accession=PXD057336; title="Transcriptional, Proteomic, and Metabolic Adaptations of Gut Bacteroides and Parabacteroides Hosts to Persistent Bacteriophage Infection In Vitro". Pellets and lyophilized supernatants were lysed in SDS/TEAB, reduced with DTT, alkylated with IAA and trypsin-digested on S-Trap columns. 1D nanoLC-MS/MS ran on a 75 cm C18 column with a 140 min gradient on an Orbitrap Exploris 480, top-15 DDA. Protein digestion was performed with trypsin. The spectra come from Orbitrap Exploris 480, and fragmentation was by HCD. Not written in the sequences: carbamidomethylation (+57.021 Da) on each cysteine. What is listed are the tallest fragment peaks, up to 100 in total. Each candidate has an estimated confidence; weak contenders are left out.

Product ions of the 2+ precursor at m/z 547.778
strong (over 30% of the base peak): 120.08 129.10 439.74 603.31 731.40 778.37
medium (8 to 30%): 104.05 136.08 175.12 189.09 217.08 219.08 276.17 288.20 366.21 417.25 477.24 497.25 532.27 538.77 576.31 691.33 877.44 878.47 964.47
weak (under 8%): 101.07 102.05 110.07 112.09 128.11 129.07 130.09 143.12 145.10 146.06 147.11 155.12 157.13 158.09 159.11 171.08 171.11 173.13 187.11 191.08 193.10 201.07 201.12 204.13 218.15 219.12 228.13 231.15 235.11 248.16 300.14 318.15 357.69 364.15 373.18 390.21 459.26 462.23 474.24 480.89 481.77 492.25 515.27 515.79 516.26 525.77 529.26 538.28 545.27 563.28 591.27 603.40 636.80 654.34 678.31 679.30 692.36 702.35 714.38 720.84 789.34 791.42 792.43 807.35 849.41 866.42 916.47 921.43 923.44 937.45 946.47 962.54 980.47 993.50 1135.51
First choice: TDFKADEIR, probability 99%
Modified residues: none
Molecular formula: C47H75N13O17
Intensity explained: 57%
Cleavages seen: 8 of 8
Measured neutral mass: 1093.541 Da
Order not shown by the fragments: none
Matched peaks:
y5	603.31
y7^2	439.74
imm(F)	120.08
y6	731.40
b2	217.08
y2	288.20
y7	878.47
y6^2	366.21
y4	532.27
int FK	276.17
y1	175.12
p-18^2	538.77
y8^2	497.25
y3	417.25
a2	189.09
b7	807.35
b6	678.31
y6-17^2	357.69
b3	364.15
b5	563.28
y8	993.50
y1-17	158.09
int DFKA	462.23
b5-18	545.27
y6-17	714.38
imm(E)	102.05
imm(R-17)	112.09
b4-18	474.24
b4	492.25
b7-18	789.34
Likely co-fragmented peptide: MSVSDVSSQR (2+), giving b2 219.08, b3 318.15, y4 477.24, y5 576.31, y6 691.33, y7 778.37, y8 877.44, y9 964.47